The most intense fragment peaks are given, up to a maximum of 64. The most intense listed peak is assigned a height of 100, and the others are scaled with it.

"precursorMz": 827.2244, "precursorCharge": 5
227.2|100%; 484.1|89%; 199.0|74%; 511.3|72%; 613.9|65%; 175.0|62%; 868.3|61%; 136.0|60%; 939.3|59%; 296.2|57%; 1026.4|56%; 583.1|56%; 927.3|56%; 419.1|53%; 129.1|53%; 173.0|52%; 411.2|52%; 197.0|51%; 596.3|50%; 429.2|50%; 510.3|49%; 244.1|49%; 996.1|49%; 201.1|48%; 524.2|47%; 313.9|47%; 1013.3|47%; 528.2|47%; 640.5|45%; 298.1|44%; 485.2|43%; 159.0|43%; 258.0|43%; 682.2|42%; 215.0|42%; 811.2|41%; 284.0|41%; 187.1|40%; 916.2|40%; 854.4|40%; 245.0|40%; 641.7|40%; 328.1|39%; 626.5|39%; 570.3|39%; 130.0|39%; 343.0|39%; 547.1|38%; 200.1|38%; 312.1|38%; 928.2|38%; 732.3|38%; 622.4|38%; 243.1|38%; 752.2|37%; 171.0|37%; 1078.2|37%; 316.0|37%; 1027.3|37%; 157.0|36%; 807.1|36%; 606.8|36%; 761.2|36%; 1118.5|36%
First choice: LLVDSLPPSTKPFQEAQSELNQAAADLNQSAGEVVHATR
Probability correct: 0.90
Modified residues: none | Calculated monoisotopic mass: 4131.0873 Da | Error: -0.4 ppm | Intensity explained: 23% | Cleavages seen: 9 of 38 | Source protein: Talin-2 (TLN2, Q9Y4G6) | Location: 1225-1263 | Order not fixed by the main ion series: L1-S5, L6-Q29, H36-T38
Fragment annotation: 175.0 [y1]; 484.1 [y4]; 583.1 [y5]; 682.2 [y6]; 811.2 [y7]; 868.3 [y8]; 939.3 [y9]; 1026.4 [y10]; 528.2 [b5]; 157.0 [y1-H2O]; 199.0 [a2]; 298.1 [a3]; 1027.3 [y10 isotope]

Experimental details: The biological source of the sample is Homo sapiens. Sample details: run type: fraction series; material: subcutaneous adipose tissue; fraction: gel slice 1. The protease used was trypsin. Spectrometer: Orbitrap Fusion Lumos. MS2 resolution: low (0.5 m/z tolerance).